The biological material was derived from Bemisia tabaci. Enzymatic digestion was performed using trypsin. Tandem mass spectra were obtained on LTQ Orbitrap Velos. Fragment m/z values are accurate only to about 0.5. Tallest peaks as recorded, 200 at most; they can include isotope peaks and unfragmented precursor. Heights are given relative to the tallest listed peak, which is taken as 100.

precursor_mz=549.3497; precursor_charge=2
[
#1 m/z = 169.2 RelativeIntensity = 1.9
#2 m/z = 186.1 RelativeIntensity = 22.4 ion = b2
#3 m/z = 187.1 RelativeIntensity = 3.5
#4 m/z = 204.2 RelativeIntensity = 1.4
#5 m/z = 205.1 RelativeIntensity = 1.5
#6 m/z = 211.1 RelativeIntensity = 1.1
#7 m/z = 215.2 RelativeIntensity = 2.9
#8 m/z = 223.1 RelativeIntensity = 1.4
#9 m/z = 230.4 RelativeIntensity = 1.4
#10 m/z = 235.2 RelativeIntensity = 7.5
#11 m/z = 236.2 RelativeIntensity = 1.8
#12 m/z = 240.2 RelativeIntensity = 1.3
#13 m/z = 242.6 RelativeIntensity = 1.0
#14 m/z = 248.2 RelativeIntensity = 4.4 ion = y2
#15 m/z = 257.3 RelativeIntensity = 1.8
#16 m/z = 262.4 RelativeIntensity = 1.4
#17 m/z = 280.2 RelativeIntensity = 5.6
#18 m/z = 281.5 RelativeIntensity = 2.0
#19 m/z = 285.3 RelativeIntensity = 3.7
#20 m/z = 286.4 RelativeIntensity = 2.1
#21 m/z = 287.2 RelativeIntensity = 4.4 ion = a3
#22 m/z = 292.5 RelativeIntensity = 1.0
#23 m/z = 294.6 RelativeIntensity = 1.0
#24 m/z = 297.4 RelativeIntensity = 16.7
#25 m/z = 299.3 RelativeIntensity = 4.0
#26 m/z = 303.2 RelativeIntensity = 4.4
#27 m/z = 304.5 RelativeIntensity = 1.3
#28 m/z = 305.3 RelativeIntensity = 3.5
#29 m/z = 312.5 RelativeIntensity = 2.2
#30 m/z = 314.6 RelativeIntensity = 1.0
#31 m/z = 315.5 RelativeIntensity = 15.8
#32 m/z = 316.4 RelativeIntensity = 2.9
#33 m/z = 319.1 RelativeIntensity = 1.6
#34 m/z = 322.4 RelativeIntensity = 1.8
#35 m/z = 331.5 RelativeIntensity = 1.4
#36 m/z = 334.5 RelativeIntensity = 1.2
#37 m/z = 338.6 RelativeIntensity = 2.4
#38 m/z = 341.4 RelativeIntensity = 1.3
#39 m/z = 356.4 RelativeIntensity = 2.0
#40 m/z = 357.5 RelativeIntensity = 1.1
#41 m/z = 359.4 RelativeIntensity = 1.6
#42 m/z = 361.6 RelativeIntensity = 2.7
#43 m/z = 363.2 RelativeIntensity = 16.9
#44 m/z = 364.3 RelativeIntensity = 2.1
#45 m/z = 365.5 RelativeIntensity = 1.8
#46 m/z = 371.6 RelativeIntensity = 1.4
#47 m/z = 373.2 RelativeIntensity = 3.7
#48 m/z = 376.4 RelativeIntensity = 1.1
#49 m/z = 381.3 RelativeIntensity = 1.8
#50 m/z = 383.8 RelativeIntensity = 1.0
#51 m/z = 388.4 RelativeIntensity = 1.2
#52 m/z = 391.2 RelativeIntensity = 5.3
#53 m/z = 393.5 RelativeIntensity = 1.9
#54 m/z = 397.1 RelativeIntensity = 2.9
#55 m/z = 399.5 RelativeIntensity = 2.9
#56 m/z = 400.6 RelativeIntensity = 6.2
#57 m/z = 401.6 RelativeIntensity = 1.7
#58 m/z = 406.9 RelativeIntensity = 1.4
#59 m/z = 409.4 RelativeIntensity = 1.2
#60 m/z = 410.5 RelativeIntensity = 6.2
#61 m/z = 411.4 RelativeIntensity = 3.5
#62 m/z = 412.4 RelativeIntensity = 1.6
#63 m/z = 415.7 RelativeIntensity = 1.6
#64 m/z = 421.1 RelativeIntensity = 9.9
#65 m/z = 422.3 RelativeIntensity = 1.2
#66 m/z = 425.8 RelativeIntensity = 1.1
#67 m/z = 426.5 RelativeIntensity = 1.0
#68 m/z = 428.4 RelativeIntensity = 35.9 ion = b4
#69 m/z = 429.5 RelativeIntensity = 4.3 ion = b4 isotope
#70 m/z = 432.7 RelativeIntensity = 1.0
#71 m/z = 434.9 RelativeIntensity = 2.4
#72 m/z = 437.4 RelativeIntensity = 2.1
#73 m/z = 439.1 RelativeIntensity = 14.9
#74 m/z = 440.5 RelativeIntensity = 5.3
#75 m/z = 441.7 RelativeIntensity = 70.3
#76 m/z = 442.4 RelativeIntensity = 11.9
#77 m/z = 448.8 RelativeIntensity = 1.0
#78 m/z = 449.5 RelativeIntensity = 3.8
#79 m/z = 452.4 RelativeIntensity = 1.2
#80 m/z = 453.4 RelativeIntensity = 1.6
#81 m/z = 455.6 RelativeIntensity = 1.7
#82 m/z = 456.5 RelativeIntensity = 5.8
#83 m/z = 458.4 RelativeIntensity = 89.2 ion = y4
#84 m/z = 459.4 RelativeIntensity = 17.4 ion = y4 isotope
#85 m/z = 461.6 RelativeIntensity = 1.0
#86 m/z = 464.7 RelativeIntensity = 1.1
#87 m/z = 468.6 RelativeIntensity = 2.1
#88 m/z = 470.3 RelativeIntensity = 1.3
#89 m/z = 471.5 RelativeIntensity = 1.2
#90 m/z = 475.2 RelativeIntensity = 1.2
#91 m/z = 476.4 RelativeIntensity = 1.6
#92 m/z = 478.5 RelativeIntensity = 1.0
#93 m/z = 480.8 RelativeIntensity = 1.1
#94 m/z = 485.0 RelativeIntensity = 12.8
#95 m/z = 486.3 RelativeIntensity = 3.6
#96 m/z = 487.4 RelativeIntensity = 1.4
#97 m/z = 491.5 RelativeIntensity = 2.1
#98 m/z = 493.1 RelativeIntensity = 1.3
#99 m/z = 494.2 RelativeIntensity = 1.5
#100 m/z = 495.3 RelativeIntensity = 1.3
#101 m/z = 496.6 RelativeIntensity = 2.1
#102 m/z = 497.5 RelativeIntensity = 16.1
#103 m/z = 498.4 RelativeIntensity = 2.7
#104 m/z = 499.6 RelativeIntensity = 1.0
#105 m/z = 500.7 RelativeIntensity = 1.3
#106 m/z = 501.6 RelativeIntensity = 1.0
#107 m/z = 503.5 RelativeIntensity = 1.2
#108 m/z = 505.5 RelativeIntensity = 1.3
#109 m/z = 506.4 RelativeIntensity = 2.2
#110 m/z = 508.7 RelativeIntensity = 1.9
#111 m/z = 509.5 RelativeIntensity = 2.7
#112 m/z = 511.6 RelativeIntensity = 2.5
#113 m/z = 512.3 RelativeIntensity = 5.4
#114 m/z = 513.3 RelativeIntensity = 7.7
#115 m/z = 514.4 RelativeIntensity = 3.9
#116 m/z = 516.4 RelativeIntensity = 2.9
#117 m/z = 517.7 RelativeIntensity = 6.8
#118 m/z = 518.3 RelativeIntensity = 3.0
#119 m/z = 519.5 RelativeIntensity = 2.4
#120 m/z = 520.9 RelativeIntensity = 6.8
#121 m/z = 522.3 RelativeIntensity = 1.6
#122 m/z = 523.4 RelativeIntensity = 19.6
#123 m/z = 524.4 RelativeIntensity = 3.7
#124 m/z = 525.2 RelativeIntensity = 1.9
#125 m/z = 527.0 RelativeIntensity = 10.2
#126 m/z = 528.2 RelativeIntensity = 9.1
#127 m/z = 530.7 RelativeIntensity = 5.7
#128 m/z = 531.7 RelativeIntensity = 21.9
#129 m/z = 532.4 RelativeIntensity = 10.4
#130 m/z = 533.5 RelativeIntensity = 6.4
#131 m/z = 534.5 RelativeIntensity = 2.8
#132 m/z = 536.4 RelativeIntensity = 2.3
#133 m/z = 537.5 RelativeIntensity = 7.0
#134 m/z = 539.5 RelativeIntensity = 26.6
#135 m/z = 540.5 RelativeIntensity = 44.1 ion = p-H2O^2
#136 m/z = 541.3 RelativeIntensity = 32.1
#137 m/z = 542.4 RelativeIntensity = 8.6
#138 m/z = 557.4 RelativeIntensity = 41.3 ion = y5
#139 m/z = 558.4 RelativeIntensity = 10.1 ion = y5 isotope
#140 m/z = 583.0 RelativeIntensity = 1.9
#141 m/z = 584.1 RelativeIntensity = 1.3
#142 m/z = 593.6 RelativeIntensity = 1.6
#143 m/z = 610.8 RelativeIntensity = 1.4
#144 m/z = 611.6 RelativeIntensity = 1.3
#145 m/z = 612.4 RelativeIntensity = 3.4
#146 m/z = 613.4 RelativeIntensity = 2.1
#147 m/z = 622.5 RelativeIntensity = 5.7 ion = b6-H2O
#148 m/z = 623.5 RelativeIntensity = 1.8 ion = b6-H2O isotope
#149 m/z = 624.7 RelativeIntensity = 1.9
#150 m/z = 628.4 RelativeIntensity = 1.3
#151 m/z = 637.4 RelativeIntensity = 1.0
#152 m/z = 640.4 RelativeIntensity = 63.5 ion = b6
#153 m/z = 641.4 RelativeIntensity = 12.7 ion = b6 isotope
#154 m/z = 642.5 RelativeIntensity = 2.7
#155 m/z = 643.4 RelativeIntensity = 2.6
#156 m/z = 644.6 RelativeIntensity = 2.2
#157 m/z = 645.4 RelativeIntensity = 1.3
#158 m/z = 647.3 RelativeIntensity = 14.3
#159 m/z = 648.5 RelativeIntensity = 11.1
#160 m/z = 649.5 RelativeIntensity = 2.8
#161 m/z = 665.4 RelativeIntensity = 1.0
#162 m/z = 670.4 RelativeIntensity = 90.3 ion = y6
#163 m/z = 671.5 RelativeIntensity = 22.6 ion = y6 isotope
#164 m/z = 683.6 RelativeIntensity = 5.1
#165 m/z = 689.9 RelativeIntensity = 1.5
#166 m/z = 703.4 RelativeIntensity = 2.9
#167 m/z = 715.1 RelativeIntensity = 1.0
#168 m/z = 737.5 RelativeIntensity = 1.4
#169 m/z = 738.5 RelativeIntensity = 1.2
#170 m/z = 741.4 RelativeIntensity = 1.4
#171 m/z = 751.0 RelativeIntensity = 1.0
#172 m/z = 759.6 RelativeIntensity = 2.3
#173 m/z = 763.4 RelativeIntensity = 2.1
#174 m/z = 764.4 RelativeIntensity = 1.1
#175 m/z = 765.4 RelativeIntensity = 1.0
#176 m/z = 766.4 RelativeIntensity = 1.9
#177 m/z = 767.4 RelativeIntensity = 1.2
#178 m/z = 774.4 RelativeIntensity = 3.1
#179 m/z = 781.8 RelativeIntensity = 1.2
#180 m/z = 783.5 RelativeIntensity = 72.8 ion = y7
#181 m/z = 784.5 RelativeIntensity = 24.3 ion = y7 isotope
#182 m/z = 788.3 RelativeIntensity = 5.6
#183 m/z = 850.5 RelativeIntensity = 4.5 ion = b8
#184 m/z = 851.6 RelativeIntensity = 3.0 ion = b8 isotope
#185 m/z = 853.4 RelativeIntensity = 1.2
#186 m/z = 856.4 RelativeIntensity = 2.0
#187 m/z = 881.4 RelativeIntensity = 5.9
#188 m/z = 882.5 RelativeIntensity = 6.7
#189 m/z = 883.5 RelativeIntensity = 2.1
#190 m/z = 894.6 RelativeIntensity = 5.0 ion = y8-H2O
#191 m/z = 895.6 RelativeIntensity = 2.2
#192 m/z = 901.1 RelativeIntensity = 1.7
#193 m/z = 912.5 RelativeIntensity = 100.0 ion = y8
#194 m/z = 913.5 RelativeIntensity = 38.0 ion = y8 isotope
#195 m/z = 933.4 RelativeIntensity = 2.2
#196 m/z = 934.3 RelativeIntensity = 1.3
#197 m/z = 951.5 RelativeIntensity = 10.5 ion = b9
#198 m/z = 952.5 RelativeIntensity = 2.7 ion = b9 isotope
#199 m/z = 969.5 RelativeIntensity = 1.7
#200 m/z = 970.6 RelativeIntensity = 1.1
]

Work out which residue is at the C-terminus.
K = lysine.

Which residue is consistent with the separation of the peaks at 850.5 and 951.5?
The step is 101.0; threonine (T) has residue mass 101.0 and matches it.

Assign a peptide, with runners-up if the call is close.
1. GKEILVPLTK, firm, 99%

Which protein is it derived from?
Prefoldin subunit 5 (BEMITA_LOCUS8313, A0A9P0ADN1), residues 73 to 82.

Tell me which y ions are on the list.
y2, y4, y5, y6, y7 and y8.